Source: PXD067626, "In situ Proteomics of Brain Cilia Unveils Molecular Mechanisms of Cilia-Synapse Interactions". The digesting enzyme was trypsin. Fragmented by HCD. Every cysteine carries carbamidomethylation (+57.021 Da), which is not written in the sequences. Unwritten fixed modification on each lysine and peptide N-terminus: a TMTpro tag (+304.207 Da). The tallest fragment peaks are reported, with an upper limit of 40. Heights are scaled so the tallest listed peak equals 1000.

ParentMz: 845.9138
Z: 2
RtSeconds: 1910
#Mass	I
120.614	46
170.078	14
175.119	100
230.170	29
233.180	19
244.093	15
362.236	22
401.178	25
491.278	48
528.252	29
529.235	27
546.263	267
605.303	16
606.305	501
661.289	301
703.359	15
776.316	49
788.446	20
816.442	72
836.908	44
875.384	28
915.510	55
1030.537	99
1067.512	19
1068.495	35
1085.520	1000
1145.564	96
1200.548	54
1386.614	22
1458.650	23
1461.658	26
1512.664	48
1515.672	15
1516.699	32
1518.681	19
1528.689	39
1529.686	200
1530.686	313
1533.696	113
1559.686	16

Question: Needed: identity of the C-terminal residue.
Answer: Arginine, i.e. R.

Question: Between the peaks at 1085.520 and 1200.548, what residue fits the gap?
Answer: The residue matching the gap of 115.028 is aspartate (D), residue mass 115.027.

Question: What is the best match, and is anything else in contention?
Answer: GEDPLVDDQNER (confidence 99%)

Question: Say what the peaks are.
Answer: 175.12 [y1]; 546.26 [y4]; 661.29 [y5]; 776.32 [y6]; 875.38 [y7]; 1085.52 [y9]; 1200.55 [y10]; 362.24 [b1]; 491.28 [b2]; 606.31 [b3]; 703.36 [b4]; 816.44 [b5]; 915.51 [b6]; 1030.54 [b7]; 1145.56 [b8]; 1516.70 [b11]; 401.18 [y3-NH3]; 528.25 [y4-H2O]; 529.24 [y4-NH3]; 1067.51 [y9-H2O]; 1068.50 [y9-NH3]; 788.45 [a5]; 836.91 [p-H2O 2+]; 244.09 [int(DQ)]

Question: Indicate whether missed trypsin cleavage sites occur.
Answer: No missed cleavages.

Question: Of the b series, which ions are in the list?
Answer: b1, b2, b3, b4, b5, b6, b7, b8 and b11.

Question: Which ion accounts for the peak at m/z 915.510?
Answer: m/z 915.510 is labelled b6, which refers to the first 6 residues (GEDPLV), charge 1+.

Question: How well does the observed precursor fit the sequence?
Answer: The error is 0.0 ppm relative to the theoretical m/z of 845.9138.